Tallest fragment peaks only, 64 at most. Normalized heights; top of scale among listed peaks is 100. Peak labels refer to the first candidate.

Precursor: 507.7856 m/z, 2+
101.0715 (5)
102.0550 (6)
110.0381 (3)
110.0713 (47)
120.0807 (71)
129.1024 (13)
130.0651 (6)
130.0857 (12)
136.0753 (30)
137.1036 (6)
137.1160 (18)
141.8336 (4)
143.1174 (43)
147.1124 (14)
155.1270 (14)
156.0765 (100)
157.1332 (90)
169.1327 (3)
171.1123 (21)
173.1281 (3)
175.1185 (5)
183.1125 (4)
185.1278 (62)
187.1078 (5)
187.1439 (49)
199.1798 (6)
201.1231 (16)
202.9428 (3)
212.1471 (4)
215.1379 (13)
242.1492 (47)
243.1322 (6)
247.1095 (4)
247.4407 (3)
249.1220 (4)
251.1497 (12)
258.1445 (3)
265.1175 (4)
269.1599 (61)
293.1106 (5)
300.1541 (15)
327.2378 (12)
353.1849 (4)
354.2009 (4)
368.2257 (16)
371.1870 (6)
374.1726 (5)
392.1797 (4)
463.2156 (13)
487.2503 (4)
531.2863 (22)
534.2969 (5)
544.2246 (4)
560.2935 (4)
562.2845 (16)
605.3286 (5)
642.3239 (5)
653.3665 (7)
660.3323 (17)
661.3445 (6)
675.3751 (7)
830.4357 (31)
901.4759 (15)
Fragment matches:
immonium E	102.0550
immonium H	110.0713
immonium Y	136.0753
GL-CO internal	143.1174
y1	156.0765
a2	157.1332
GL internal	171.1123
b2	185.1278
LE-CO internal	215.1379
b3	242.1492
LE internal	243.1322
y2-H2O	251.1497
EY-CO internal	265.1175
y2	269.1599
EY internal	293.1106
GLE internal	300.1541
y3	368.2257
EYV-H2O internal	374.1726
EYV internal	392.1797
GLEY internal	463.2156
y4	531.2863
y5-H2O	642.3239
y5	660.3323
y7	830.4357
y8	901.4759
Peptide: LAGLEYVLH (secure, 99%)
Mods: none | Elemental formula: C48H75N11O13 | Calculated mass: 1013.5546 Da | Intensity explained: 66% | Bonds covered: 8 of 8 | From protein: Ribosome production factor 2 homolog (RPF2, Q9H7B2) | Location: 177-185 | Species: Homo sapiens | Precursor neutral mass: 1013.557 Da

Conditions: Origin (species): Homo sapiens. Fragmented by HCD.